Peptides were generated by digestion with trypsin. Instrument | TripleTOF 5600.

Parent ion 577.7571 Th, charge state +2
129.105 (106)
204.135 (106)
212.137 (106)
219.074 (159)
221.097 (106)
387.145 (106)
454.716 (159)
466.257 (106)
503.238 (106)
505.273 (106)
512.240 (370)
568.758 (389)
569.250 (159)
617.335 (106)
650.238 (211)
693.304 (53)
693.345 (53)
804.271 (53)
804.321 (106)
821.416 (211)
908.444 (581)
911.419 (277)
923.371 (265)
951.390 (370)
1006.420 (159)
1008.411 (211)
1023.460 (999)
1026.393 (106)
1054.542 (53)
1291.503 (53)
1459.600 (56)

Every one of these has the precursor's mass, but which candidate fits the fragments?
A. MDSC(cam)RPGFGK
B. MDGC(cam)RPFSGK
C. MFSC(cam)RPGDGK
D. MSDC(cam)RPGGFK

Which one? A, MDSC(cam)RPGFGK. The number of matched b and y ions is 11 for A, 7 for B, 5 for C and 7 for D.

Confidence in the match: confident, 99%
Peak identities:
1023.460 → y9
908.444 → y8
568.758 → p-H2O^2+
512.240 → y9^2+
951.390 → b8
650.238 → b5
821.416 → y7
1008.411 → b9
454.716 → y8^2+
569.250 → p-NH3^2+
204.135 → y2
503.238 → y9-H2O^2+
505.273 → y5
804.321 → b7